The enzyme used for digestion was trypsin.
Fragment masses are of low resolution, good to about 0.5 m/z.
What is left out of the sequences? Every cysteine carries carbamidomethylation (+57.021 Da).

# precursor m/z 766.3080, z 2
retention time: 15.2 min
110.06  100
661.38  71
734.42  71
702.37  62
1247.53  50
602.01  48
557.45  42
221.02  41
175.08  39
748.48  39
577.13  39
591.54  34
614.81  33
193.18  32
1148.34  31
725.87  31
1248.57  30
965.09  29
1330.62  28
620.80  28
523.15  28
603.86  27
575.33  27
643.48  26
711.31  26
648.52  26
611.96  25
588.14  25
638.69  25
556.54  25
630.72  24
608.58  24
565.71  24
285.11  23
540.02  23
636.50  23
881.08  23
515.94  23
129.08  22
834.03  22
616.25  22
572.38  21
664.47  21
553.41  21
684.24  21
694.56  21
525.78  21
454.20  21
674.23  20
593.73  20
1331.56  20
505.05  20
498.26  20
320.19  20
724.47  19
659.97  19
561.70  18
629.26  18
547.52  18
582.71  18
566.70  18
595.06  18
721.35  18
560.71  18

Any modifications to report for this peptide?
Yes. What should be reported: oxidation on M2.

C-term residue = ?
Arginine (R)

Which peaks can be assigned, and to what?
175.08 y1, 285.11 b2, 498.26 b4, 661.38 y5, 1148.34 y9, 1247.53 y10, 1248.57 y10 isotope

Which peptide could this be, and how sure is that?
HM(ox)VNEEDENQDR
Confidence: 99%